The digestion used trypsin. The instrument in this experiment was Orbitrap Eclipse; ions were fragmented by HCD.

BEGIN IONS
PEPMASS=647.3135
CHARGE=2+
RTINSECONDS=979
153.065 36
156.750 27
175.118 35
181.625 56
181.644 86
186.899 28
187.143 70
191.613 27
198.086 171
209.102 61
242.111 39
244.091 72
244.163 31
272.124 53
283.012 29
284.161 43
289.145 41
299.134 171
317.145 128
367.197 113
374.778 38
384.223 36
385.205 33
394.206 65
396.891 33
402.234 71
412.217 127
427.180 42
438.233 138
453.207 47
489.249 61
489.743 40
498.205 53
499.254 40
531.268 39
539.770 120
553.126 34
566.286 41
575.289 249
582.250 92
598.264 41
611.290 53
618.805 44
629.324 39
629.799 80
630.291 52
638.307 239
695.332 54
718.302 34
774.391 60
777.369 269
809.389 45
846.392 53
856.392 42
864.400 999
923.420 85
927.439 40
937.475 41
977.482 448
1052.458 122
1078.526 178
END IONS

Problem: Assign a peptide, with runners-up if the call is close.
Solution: GSATLSMAHAGYK (confidence 0.99)

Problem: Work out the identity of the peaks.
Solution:
864.400 → y8
977.482 → y9
777.369 → y7
575.289 → y5
638.307 → prec-18(2+)
1078.526 → y10
198.086 → b3-18
299.134 → b4-18
438.233 → y4
317.145 → b4
412.217 → b5-18
539.770 → y10(2+)
367.197 → y3
209.102 → int(AH)
489.249 → y9(2+)
846.392 → y8-18
630.291 → b7-18
618.805 → y12(2+)
856.392 → b9
566.286 → y11-18(2+)
927.439 → b10
499.254 → b6-18
Probably mixed in: DQENNIEYDR (2+), giving y1 175.118, b2 244.091, y3 453.207, y4 582.250, y5 695.332, y7 923.420, y8 1052.458